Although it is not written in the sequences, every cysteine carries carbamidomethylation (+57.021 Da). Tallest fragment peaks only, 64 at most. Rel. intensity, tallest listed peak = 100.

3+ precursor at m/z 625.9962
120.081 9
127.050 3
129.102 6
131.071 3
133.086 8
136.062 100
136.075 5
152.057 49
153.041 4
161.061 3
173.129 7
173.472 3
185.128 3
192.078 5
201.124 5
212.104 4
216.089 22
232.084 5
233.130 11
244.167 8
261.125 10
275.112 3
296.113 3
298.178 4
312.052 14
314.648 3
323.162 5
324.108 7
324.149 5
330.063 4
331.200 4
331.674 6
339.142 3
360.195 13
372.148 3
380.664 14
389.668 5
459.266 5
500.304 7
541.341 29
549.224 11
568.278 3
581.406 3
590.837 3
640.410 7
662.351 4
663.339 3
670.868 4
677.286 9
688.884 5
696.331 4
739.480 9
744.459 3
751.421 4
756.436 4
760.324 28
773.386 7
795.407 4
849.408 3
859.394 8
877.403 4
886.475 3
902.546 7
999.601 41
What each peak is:
244.167 → y2
331.200 → y3
541.341 → y5
640.410 → y6
739.480 → y7
902.546 → y8
999.601 → y9
500.304 → y9^2+
324.108 → b2
549.224 → b4
275.112 → b4^2+
677.286 → b5
339.142 → b5^2+
389.668 → b6^2+
877.403 → b7
129.102 → y1-18
760.324 → b6-18
380.664 → b6-18^2+
859.394 → b7-18
296.113 → a2
849.408 → a7
298.178 → TVP internal
360.195 → VPY internal
459.266 → VPYV internal
136.075 → imm. Y
Potential peptides: {"RS(+79.97)PQQTVPYVVPLSPK": "very high"}
Elemental formula: C82H135N22O26P | Share of listed intensity explained: 41% | Bond coverage: 11 of 15 | Protein match: Sex comb on midleg-like protein 2 (SCML2, Q9UQR0) | Measured neutral mass: 1874.967 Da | Residues the ladder does not order: R1-S2, P3-Q4, P12-L13, P15-K16

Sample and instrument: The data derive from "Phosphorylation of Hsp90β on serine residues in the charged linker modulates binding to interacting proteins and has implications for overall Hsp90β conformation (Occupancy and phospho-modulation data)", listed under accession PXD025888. The sample analysed here came from Homo sapiens. Instrument for these spectra: Orbitrap Fusion.